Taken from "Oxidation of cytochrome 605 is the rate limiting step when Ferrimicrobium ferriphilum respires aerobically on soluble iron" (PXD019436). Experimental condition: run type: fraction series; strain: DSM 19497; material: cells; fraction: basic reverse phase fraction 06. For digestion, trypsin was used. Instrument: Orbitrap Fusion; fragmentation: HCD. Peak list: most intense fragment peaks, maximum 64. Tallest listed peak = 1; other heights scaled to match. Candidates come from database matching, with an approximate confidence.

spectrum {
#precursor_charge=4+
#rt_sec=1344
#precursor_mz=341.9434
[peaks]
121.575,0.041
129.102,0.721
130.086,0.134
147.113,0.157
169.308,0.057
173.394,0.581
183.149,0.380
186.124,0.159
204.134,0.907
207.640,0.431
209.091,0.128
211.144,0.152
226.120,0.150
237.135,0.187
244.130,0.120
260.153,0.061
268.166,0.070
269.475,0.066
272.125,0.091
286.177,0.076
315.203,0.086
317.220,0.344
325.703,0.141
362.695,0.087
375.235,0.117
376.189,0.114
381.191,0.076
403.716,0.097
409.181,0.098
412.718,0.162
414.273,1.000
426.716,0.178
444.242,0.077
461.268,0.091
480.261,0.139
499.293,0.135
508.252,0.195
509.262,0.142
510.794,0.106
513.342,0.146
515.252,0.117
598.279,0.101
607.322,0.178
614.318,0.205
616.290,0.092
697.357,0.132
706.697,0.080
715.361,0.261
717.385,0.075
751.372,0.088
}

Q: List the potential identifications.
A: TDKVGN(+0.98)VHVPIGK [98%]

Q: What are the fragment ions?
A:
m/z 129.102: y1-H2O
m/z 130.086: y1-NH3
m/z 147.113: y1
m/z 183.149: internal PI-CO
m/z 186.124: y2-H2O
m/z 204.134: y2
m/z 207.640: y4^2
m/z 211.144: internal PI
m/z 237.135: internal VH
m/z 244.130: internal DK
m/z 268.166: internal PIG
m/z 272.125: internal VGN(+0.98)
m/z 317.220: y3
m/z 325.703: y6^2
m/z 375.235: y7^2
m/z 409.181: internal GN(+0.98)VH
m/z 414.273: y4
m/z 426.716: b8^2
m/z 444.242: b4
m/z 461.268: y9^2
m/z 510.794: y10^2
m/z 513.342: y5
m/z 598.279: b6-H2O
m/z 616.290: b6
m/z 697.357: b7-H2O
m/z 715.361: b7

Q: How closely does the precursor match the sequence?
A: -1.1 ppm, based on a calculated m/z of 341.9438.

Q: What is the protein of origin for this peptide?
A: Large ribosomal subunit protein uL1 (rplA, A0A0D8FYQ8), residues 163 to 175.

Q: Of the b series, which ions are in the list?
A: b4, b6, b7 and b8.

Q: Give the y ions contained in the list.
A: y1, y2, y3, y4, y5, y6, y7, y9 and y10.